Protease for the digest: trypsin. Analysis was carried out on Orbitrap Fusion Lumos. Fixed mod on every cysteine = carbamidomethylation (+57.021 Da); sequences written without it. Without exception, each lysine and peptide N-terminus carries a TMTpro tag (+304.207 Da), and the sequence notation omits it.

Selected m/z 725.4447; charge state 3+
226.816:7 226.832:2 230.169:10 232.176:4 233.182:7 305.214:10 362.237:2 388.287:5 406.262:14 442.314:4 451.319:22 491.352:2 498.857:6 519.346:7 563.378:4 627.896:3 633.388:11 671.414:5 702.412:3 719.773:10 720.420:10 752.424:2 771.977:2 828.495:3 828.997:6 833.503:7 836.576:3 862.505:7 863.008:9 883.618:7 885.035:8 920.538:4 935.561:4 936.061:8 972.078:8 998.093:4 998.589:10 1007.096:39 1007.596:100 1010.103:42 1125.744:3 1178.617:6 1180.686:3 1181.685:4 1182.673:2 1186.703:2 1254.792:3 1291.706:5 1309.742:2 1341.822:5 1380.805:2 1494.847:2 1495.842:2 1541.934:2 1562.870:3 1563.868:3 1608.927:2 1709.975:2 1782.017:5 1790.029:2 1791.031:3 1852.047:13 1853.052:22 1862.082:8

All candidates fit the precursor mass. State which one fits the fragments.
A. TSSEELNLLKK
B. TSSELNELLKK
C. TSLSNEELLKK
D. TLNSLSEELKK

Result: D, TLNSLSEELKK. Counting the matched b and y ions gives 9 for A, 9 for B, 9 for C and 22 for D.

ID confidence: 99%
Peak annotations:
451.319 y1
883.618 y2
442.314 y2 2+
498.857 y3 2+
1125.744 y4
563.378 y4 2+
1254.792 y5
627.896 y5 2+
1341.822 y6
671.414 y6 2+
1541.934 y8
828.495 y9 2+
885.035 y10 2+
406.262 b1
519.346 b2
633.388 b3
720.420 b4
833.503 b5
920.538 b6
1178.617 b8
1291.706 b9
862.505 b10 2+
702.412 b4-H2O
491.352 a2
719.773 prec-NH3 3+
305.214 tag ion
828.997 y9 2+ isotope
863.008 b10 2+ isotope